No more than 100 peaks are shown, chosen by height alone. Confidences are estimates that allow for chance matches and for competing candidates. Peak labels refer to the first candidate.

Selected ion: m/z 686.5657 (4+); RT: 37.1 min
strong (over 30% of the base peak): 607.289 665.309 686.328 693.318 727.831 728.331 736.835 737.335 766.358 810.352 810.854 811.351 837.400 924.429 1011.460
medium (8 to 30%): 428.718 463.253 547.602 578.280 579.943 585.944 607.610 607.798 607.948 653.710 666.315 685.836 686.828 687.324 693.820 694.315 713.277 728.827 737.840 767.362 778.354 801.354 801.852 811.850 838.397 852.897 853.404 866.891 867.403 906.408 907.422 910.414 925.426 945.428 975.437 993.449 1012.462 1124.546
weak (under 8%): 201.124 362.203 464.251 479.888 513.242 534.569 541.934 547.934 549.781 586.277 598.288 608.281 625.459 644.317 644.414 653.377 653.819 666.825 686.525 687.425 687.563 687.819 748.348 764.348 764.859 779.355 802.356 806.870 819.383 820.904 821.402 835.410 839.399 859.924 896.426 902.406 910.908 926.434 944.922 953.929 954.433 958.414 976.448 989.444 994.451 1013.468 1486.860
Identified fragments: 362.203 -> y4; 463.253 -> y5; 578.280 -> y6; 665.309 -> y7; 766.358 -> y8; 837.400 -> y9; 924.429 -> y10; 1011.460 -> y11; 1124.546 -> y12; 428.718 -> b7^2; 549.781 -> b9^2; 607.289 -> b10^2; 693.318 -> b12^2; 736.835 -> b13^2; 810.352 -> b14^2; 866.891 -> b15^2; 910.414 -> b16^2; 953.929 -> b17^2; 989.444 -> b18^2; 201.124 -> y2-17; 748.348 -> y8-18; 819.383 -> y9-18; 906.408 -> y10-18; 993.449 -> y11-18; 598.288 -> b10-18^2; 727.831 -> b13-18^2; 801.354 -> b14-18^2; 944.922 -> b17-18^2; 666.315 -> y7 M+1; 693.820 -> b12^2 M+1; 728.331 -> b13-18^2 M+1; 728.827 -> b13-18^2 M+2; 737.335 -> b13^2 M+1; 737.840 -> b13^2 M+2; 767.362 -> y8 M+1; 801.852 -> b14-18^2 M+1; 802.356 -> b14-18^2 M+2; 810.854 -> b14^2 M+1; 811.351 -> b14^2 M+2; 811.850 -> b14^2 M+3; 838.397 -> y9 M+1; 839.399 -> y9 M+2; 910.908 -> b16^2 M+1; 925.426 -> y10 M+1; 926.434 -> y10 M+2; 945.428 -> b17-18^2 M+1; 954.433 -> b17^2 M+1; 994.451 -> y11-18 M+1; 1012.462 -> y11 M+1; 1013.468 -> y11 M+2
Leading candidate: ELARRDDIEDGDSM[Oxidation]ISSATSDTGSAK (confidence 0.99)
Modified residues: oxidation on M14; Share of listed intensity explained: 74%; Bonds covered: 14 of 25; Taxon: Homo sapiens; Residues the ladder does not order: E1-D7, I8-E9, G11-D12, G23-K26

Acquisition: The sample analysed here came from Homo sapiens. Proteins were cut into peptides with trypsin. Fragmentation was done with HCD.